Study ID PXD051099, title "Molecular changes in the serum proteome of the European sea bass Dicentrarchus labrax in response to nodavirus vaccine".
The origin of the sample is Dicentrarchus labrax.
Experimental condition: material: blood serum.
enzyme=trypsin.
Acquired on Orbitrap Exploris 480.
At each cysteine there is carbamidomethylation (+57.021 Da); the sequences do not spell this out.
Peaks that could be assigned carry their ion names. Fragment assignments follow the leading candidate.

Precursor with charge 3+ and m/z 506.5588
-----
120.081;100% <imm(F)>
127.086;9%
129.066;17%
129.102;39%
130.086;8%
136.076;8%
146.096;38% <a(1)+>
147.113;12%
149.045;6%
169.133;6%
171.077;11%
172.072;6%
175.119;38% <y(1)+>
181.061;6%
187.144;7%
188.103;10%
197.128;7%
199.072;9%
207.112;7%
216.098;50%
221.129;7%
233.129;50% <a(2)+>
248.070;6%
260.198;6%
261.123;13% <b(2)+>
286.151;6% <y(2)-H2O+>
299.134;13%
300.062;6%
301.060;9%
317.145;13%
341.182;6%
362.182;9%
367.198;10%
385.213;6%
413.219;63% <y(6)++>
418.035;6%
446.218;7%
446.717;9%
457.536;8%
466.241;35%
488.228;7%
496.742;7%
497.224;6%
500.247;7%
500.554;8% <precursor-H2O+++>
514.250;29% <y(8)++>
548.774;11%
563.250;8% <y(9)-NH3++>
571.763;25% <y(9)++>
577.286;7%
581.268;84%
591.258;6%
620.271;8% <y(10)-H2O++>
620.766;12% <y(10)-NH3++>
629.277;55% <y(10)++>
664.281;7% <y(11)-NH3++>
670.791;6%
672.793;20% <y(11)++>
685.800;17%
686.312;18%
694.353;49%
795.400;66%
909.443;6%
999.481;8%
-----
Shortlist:
1) [+26.0157]-FSDDSDHVERER [0.80]
Measured neutral mass: 1516.655 Da